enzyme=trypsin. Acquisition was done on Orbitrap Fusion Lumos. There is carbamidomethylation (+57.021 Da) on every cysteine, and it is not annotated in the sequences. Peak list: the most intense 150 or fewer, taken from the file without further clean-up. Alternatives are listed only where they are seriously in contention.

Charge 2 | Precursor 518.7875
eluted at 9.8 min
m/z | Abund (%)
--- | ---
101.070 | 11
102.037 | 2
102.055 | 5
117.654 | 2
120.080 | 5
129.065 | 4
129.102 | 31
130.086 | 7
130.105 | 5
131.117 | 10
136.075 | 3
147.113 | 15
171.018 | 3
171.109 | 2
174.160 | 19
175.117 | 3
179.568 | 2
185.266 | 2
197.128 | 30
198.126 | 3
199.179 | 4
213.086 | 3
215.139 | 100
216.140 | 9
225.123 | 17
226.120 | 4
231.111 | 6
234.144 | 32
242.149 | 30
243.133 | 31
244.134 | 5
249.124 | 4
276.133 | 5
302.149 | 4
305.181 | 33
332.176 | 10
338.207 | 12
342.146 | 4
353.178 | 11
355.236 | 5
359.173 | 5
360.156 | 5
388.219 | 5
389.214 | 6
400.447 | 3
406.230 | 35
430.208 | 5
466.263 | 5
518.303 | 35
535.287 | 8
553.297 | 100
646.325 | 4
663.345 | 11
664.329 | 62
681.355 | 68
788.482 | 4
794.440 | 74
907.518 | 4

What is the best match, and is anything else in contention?
ELLQFTASK
Match confidence: 99%

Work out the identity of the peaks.
147.113 y1, 234.144 y2, 305.181 y3, 406.230 y4, 553.297 y5, 681.355 y6, 794.440 y7, 907.518 y8, 243.133 b2, 129.102 y1-H2O, 130.086 y1-NH3, 388.219 y4-H2O, 535.287 y5-H2O, 663.345 y6-H2O, 664.329 y6-NH3, 332.176 y6-H2O++, 389.214 y7-NH3++, 225.123 b2-H2O, 338.207 b3-H2O, 466.263 b4-H2O, 102.055 a1, 215.139 a2, 231.111 int. FT-H2O, 242.149 int. LQ, 249.124 int. FT, 276.133 int. QF, 355.236 int. LLQ, 101.070 Imm-Q, 120.080 Imm-F, 130.105 y1-H2O 13C, 216.140 a2 13C, 244.134 b2 13C

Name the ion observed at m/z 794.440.
The peak at m/z 794.440 belongs to y7, i.e. the last 7 residues (LQFTASK), charge 1+.

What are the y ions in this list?
y1, y2, y3, y4, y5, y6, y7 and y8.

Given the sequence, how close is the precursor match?
That is an error of +0.4 ppm, since the calculated m/z is 518.7873.

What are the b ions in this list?
b2.